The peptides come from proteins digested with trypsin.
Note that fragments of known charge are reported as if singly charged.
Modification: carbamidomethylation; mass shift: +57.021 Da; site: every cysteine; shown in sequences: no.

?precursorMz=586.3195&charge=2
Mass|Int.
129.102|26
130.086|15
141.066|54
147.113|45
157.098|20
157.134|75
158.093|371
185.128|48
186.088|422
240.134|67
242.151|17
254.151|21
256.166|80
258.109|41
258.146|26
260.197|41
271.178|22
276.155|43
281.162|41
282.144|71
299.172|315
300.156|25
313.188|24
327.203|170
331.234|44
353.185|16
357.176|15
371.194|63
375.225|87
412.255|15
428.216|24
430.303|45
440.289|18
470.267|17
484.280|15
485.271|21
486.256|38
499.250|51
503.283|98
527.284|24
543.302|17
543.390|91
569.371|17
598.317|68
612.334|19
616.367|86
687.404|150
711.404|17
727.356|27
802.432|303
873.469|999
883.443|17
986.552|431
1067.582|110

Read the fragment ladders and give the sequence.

From precursor m/z 586.3195 and charge 2+, the neutral mass comes to 1170.624 Da.

y ladder (C-terminus first), start = water + proton (19.018):
y1 147.113: +128.095 = K
y2 276.155: +129.042 = E
y3 375.225: +99.070 = V
y4 503.283: +128.058 = Q
y5 616.367: +113.084 = L/I
y6 687.404: +71.037 = A
y7 802.432: +115.028 = D
y8 873.469: +71.037 = A
y9 986.552: +113.083 = L/I
Remainder from the last y ion to MH+: 185.08 = a gap that could be A + N, or G + Q

b series, N-terminal end first, starting from the mass of a proton (1.007):
b2 186.088: +185.081 = a gap that could be A + N, or G + Q
b3 299.172: +113.084 = L/I

Together the steps give {185.081}LADALQVEK, with each open stretch written as its mass. L is written for L/I.

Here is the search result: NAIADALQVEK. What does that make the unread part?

The gap of 185.081 is NA, calculated 185.080.
Its calculated mass is 1170.624 Da, and the precursor gives 1170.624.

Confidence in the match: near certain
Peak identities: 147.113 [y1]; 276.155 [y2]; 375.225 [y3]; 503.283 [y4]; 616.367 [y5]; 687.404 [y6]; 802.432 [y7]; 873.469 [y8]; 986.552 [y9]; 186.088 [b2]; 299.172 [b3]; 129.102 [y1-H2O]; 130.086 [y1-NH3]; 258.146 [y2-H2O]; 485.271 [y4-H2O]; 486.256 [y4-NH3]; 281.162 [b3-H2O]; 282.144 [b3-NH3]; 353.185 [b4-NH3]; 158.093 [a2]; 271.178 [a3]; 157.134 [internal AI-CO]; 185.128 [internal AI]; 242.151 [internal LQ]; 256.166 [internal AIA]; 258.109 [internal ADA]; 300.156 [internal IAD]; 313.188 [internal ALQ]; 357.176 [internal QVE]; 371.194 [internal AIAD]; 412.255 [internal ALQV]; 428.216 [internal DALQ]